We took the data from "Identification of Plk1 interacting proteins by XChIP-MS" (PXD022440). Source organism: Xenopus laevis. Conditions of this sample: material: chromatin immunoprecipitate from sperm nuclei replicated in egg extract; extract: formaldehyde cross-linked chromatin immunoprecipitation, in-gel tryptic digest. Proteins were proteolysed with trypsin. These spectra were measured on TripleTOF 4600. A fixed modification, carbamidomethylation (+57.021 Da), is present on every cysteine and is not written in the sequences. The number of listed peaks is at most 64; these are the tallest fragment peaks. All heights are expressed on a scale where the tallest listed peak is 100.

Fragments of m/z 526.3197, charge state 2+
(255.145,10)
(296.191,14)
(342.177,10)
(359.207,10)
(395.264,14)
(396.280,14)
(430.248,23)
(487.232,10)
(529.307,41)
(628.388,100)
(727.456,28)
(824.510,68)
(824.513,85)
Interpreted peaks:
359.207: y3 +SPR
430.248: y4 +A
529.307: y5 +V
628.388: y6 +V
727.456: y7 +V
824.510: y8 +P
255.145: y2-NH3
342.177: y3-NH3
Top candidate: GGLPVVVASPR
Assignment confidence: confident
Mods: none; Molecular formula: C47H82N14O13; Mass error: +6.0 ppm; Intensity explained: 68%; Bond coverage: 6 of 10; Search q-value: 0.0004; Neutral mass: 1050.625 Da